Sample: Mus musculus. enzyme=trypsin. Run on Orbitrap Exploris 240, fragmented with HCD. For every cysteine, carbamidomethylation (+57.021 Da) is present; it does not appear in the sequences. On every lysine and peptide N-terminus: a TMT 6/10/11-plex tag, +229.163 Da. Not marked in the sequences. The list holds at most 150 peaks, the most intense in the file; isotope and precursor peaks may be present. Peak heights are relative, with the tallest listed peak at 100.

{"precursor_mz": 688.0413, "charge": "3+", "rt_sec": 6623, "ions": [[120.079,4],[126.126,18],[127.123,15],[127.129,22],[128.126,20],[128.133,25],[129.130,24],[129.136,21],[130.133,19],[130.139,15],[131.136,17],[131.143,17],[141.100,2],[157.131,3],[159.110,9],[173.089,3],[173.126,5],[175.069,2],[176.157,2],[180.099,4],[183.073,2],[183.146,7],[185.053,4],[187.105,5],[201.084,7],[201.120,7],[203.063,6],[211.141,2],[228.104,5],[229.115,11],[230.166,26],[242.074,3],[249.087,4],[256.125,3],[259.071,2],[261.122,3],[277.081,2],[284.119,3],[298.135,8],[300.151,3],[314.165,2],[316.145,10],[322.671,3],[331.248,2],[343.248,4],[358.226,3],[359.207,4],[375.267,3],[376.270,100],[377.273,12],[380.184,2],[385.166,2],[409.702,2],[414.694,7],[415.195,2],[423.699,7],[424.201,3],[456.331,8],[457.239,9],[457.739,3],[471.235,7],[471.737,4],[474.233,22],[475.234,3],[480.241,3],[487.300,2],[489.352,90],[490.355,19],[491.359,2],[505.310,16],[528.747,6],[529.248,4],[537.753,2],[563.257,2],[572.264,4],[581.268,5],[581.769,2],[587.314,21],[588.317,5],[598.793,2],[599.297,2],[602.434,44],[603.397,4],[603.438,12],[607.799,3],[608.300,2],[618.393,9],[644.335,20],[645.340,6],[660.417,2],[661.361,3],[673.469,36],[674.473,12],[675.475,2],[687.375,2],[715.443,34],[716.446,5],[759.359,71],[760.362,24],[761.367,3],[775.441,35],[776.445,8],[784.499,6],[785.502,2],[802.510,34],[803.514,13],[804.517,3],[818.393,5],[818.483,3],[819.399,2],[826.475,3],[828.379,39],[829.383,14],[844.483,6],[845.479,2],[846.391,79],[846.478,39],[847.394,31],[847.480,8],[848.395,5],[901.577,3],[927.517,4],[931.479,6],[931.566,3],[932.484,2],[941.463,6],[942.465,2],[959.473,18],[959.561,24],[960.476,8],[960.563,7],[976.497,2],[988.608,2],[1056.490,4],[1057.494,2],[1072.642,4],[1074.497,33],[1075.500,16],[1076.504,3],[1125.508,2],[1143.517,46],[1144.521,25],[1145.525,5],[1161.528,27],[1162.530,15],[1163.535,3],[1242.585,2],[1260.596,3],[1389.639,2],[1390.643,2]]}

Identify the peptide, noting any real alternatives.
EDLGDSLDSVEALLK (99%)

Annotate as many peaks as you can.
126.126 [tag reporter]; 127.123 [tag reporter]; 127.129 [tag reporter]; 128.126 [tag reporter]; 128.133 [tag reporter]; 129.130 [tag reporter]; 129.136 [tag reporter]; 130.133 [tag reporter]; 130.139 [tag reporter]; 131.136 [tag reporter]; 131.143 [tag reporter]; 159.110 [internal SV-CO]; 173.089 [internal EA-CO]; 173.126 [internal SL-CO]; 175.069 [internal DS-CO]; 183.073 [internal EA-H2O]; 185.053 [internal DS-H2O]; 187.105 [internal SV]; 201.084 [internal EA]; 201.120 [internal SL]; 203.063 [internal DS]; 229.115 [internal DL]; 230.166 [whole tag]; 298.135 [internal DSL-H2O]; 300.151 [internal VEA]; 314.165 [internal EAL]; 316.145 [internal DSL]; 359.207 [b1]; 376.270 [y1]; 377.273 [y1 iso1]; 474.233 [b2]; 475.234 [b2 iso1]; 489.352 [y2]; 490.355 [y2 iso1]; 491.359 [y2 iso2]; 587.314 [b3]; 588.317 [b3 iso1]; 602.434 [y3]; 603.438 [y3 iso1]; 644.335 [b4]; 645.340 [b4 iso1]; 673.469 [y4]; 674.473 [y4 iso1]; 675.475 [y4 iso2]; 759.359 [b5]; 760.362 [b5 iso1]; 761.367 [b5 iso2]; 784.499 [y5-H2O]; 785.502 [y5-H2O iso1]; 802.510 [y5]; 803.514 [y5 iso1]; 804.517 [y5 iso2]; 818.393 [a6]; 819.399 [a6 iso1]; 828.379 [b6-H2O]; 829.383 [b6-H2O iso1]; 846.391 [b6]; 847.394 [b6 iso1]; 848.395 [b6 iso2]; 901.577 [y6]; 931.479 [a7]; 932.484 [a7 iso1]; 941.463 [b7-H2O]; 942.465 [b7-H2O iso1]; 959.473 [b7]; 960.476 [b7 iso1]; 988.608 [y7]; 1056.490 [b8-H2O]; 1057.494 [b8-H2O iso1]; 1074.497 [b8]; 1075.500 [b8 iso1]; 1076.504 [b8 iso2]; 1143.517 [b9-H2O]; 1144.521 [b9-H2O iso1]; 1145.525 [b9-H2O iso2]; 1161.528 [b9]; 1162.530 [b9 iso1]; 1163.535 [b9 iso2]; 1242.585 [b10-H2O]; 1260.596 [b10]; 1389.639 [b11]; 1390.643 [b11 iso1]